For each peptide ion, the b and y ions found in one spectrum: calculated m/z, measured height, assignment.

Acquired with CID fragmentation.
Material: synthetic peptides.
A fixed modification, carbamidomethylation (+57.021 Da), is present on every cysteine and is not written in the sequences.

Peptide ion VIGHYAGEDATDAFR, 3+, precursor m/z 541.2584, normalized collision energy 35
609.299 : 100 (y5+)
508.251 : 97 (y4+)
507.238 : 89 (b10++)
705.308 : 53 (y13++)
471.719 : 44 (b9++)
615.275 : 32 (b12++)
393.224 : 30 (y3+)
557.762 : 30 (b11++)
414.206 : 26 (b8++)
827.405 : 24 (b8+)
680.336 : 21 (y6+)
942.432 : 15 (b9+)
795.363 : 14 (y7+)
322.187 : 14 (y2+)
305.153 : 13 (y5++)
641.341 : 13 (b6+)
1013.469 : 11 (b10+)
213.160 : 10 (b2+)
650.794 : 9 (b13++)
340.672 : 7 (y6++)
398.185 : 7 (y7++)
462.707 : 6 (y8++)
698.362 : 5 (b7+)
491.217 : 5 (y9++)
761.850 : 5 (y14++)
526.736 : 4 (y10++)
724.328 : 4 (b14++)
570.303 : 4 (b5+)
608.267 : 3 (y11++)
175.119 : 3 (y1+)
407.240 : 2 (b4+)
270.181 : 2 (b3+)
924.406 : 2 (y8+)
349.685 : 1 (b7++)
981.427 : 1 (y9+)
254.629 : 1 (y4++)
321.174 : 1 (b6++)
1114.516 : 1 (b11+)
1052.464 : 1 (y10+)
1215.528 : 1 (y11+)
197.116 : 1 (y3++)

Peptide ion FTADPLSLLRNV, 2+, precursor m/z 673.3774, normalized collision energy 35
911.567 : 100 (y8+)
435.187 : 53 (b4+)
388.230 : 35 (y3+)
614.398 : 35 (y5+)
614.838 : 35 (b11++)
501.314 : 32 (y4+)
701.430 : 28 (y6+)
645.324 : 27 (b6+)
1097.631 : 24 (y10+)
958.524 : 20 (b9+)
1114.625 : 19 (b10+)
1026.594 : 18 (y9+)
845.440 : 18 (b8+)
456.287 : 15 (y8++)
249.123 : 14 (b2+)
732.356 : 10 (b7+)
557.816 : 9 (b10++)
549.319 : 9 (y10++)
599.843 : 8 (y11++)
232.129 : 5 (y2+)
814.515 : 4 (y7+)
513.801 : 3 (y9++)
532.240 : 2 (b5+)
320.160 : 2 (b3+)
1198.679 : 1 (y11+)
1228.668 : 1 (b11+)

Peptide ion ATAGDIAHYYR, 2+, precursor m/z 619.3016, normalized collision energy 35
533.259 : 100 (y9++)
709.342 : 99 (y5+)
638.305 : 62 (y4+)
501.246 : 47 (y3+)
822.426 : 44 (y6+)
497.741 : 32 (y8++)
583.783 : 32 (y10++)
994.474 : 28 (y8+)
1065.511 : 24 (y9+)
737.358 : 22 (b8+)
338.182 : 19 (y2+)
900.421 : 15 (b9+)
937.453 : 13 (y7+)
416.178 : 12 (b5+)
1063.484 : 11 (b10+)
411.716 : 10 (y6++)
469.230 : 10 (y7++)
529.262 : 9 (b6+)
600.299 : 8 (b7+)
244.129 : 5 (b3+)
355.174 : 3 (y5++)
301.151 : 2 (b4+)
175.119 : 1 (y1+)
1166.559 : 1 (y10+)
369.182 : 1 (b8++)
450.714 : 1 (b9++)
173.092 : 1 (b2+)

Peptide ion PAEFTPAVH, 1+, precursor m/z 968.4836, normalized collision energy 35
813.414 : 100 (b8+)
423.235 : 59 (y4+)
546.256 : 28 (b5+)
714.346 : 23 (b7+)
671.351 : 12 (y6+)
800.394 : 8 (y7+)
445.208 : 8 (b4+)
524.283 : 6 (y5+)
298.140 : 5 (b3+)
643.309 : 2 (b6+)
326.182 : 1 (y3+)
871.431 : 1 (y8+)

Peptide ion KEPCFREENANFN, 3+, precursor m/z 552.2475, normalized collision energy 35
761.841 : 100 (b12++)
688.307 : 44 (b11++)
595.767 : 16 (b9++)
631.285 : 11 (b10++)
280.129 : 9 (y2+)
538.745 : 4 (b8++)
763.820 : 3 (y12++)
394.172 : 2 (y3+)
699.299 : 2 (y11++)
409.703 : 2 (b6++)
465.209 : 1 (y4+)
474.224 : 1 (b7++)
515.228 : 1 (b4+)
497.223 : 1 (y8++)
579.252 : 1 (y5+)
258.118 : 1 (b4++)
258.145 : 1 (b2+)
662.297 : 1 (b5+)
570.757 : 1 (y9++)
708.295 : 1 (y6+)
355.198 : 1 (b3+)
818.398 : 1 (b6+)
837.337 : 1 (y7+)
993.438 : 1 (y8+)
1076.483 : 1 (b8+)
947.440 : 1 (b7+)

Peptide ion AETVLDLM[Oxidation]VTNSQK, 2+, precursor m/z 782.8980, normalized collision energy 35
1051.509 : 100 (y9+)
476.246 : 68 (y4+)
1164.593 : 65 (y10+)
577.294 : 59 (y5+)
823.398 : 56 (y7+)
1089.550 : 47 (b10+)
936.482 : 40 (y8+)
676.362 : 38 (y6+)
988.502 : 38 (b9+)
682.858 : 37 (y12++)
362.203 : 34 (y3+)
742.398 : 33 (b7+)
1203.593 : 29 (b11+)
889.434 : 21 (b8+)
629.314 : 19 (b6+)
514.287 : 16 (b5+)
1418.683 : 11 (b13+)
632.334 : 11 (y11++)
1290.625 : 10 (b12+)
401.203 : 10 (b4+)
1263.661 : 8 (y11+)
582.800 : 7 (y10++)
302.135 : 6 (b3+)
275.171 : 3 (y2+)
1364.709 : 3 (y12+)
747.379 : 2 (y13++)
412.203 : 1 (y7++)
526.258 : 1 (y9++)

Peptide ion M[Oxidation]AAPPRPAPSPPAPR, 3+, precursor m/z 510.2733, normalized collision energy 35
620.352 : 100 (y12++)
655.870 : 41 (y13++)
219.080 : 26 (b2+)
290.117 : 21 (b3+)
691.389 : 8 (y14++)
269.161 : 6 (y5++)
537.314 : 5 (y5+)
440.262 : 4 (y4+)
404.710 : 3 (b8++)
571.825 : 3 (y11++)
496.753 : 3 (b10++)
361.203 : 3 (y7++)
272.172 : 2 (y2+)
721.399 : 2 (y7+)
453.237 : 2 (b9++)
808.413 : 2 (b8+)
992.498 : 2 (b10+)
484.222 : 1 (b5+)
624.346 : 1 (y6+)
629.324 : 1 (b13++)
445.248 : 1 (y9++)
545.279 : 1 (b11++)
640.324 : 1 (b6+)
523.299 : 1 (y10++)
889.489 : 1 (y9+)
677.850 : 1 (b14++)
312.677 : 1 (y6++)
343.209 : 1 (y3+)
369.192 : 1 (b7++)
320.665 : 1 (b6++)
737.376 : 1 (b7+)
387.170 : 1 (b4+)
175.119 : 1 (y1+)
792.436 : 1 (y8+)
172.108 : 1 (y3++)
593.805 : 1 (b12++)
905.466 : 1 (b9+)
1089.551 : 1 (b11+)

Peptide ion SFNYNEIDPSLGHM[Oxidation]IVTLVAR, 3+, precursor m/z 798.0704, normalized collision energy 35
940.999 : 100 (y17++)
819.456 : 77 (y15++)
705.400 : 76 (y13++)
762.914 : 71 (y14++)
1079.552 : 56 (y19++)
1022.530 : 42 (y18++)
883.977 : 20 (y16++)
1080.463 : 18 (b9+)
755.299 : 16 (b6+)
983.411 : 10 (b8+)
556.816 : 9 (y10++)
512.214 : 9 (b4+)
868.384 : 7 (b7+)
626.257 : 5 (b5+)
349.151 : 5 (b3+)
771.509 : 4 (y7+)
658.425 : 3 (y6+)
918.544 : 3 (y8+)
656.874 : 3 (y12++)
1109.546 : 3 (b20++)
235.108 : 2 (b2+)
528.305 : 2 (y9++)
613.358 : 2 (y11++)
1280.579 : 2 (b11+)
559.356 : 2 (y5+)
1112.625 : 2 (y10+)
458.309 : 1 (y4+)
811.351 : 1 (b14++)
1055.603 : 1 (y9+)
1409.793 : 1 (y13+)
1153.086 : 1 (y20++)
1024.493 : 1 (b18++)
1167.495 : 1 (b10+)
1225.708 : 1 (y11+)
1337.601 : 1 (b12+)
917.427 : 1 (b16++)
229.658 : 1 (y4++)
345.224 : 1 (y3+)
386.258 : 1 (y7++)
1312.741 : 1 (y12+)
246.156 : 1 (y2+)